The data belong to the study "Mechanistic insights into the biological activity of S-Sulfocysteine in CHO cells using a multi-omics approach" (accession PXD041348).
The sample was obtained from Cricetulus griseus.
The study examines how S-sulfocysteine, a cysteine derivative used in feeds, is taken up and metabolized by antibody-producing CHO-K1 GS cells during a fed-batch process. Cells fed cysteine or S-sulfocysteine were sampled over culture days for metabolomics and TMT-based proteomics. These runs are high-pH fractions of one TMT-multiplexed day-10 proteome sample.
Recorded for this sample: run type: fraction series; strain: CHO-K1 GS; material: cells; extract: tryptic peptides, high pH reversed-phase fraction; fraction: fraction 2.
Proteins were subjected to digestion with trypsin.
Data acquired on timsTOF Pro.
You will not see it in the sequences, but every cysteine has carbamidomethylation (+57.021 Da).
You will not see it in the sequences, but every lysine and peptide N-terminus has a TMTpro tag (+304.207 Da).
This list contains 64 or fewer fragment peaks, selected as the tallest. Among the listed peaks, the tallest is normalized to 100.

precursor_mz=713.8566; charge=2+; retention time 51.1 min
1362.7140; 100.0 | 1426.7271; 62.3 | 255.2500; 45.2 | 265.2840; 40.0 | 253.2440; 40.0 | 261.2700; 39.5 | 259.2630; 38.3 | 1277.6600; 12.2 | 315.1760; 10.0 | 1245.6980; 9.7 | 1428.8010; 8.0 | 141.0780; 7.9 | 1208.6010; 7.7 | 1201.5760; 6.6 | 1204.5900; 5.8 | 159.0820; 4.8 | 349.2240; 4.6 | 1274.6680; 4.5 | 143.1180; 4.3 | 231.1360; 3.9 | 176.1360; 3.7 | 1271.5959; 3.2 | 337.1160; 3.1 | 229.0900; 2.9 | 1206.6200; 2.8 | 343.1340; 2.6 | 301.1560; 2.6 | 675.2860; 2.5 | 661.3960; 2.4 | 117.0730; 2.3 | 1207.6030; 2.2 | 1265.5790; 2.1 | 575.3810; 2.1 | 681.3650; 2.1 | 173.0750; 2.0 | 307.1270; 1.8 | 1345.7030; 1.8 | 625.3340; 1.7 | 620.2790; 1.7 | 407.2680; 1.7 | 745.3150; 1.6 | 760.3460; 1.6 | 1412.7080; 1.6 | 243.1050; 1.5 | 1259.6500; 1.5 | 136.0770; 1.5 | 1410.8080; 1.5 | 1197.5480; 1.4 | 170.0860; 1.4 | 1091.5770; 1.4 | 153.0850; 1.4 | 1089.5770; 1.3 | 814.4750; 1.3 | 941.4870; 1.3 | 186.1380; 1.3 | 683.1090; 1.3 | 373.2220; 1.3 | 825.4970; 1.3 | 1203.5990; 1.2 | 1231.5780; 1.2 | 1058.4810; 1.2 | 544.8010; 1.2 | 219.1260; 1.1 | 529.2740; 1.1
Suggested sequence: GLQGM(ox)CVGER (0.60)
Neutral mass: 1425.699 Da
Labelled peaks: a3 575.3810 | y5 620.2790 | y7-64 760.3460